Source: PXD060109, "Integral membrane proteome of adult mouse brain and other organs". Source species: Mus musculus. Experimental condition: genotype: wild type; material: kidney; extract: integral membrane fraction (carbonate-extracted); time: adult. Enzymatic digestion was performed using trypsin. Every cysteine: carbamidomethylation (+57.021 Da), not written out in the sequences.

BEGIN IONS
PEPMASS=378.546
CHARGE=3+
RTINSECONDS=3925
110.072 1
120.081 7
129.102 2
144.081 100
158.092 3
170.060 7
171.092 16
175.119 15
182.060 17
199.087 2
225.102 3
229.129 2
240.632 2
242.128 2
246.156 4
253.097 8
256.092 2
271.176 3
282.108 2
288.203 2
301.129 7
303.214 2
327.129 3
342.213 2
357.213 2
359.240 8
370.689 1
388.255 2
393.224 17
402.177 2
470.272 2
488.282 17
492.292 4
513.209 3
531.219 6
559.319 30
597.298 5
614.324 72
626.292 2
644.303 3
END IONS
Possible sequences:
1) KDIM[+15.9949]ELLQK | 0.90
Elemental formula: C49H88N12O16S
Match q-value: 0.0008
From protein: UDP-glucuronosyltransferase 3A1 (Ugt3a1, Q3UP75)
Location: 127-135
Organism: Mus musculus
Neutral mass: 1132.616 Da
Identified fragments: 388.255 is y3 | 357.213 is b3 | 129.102 is y1-H2O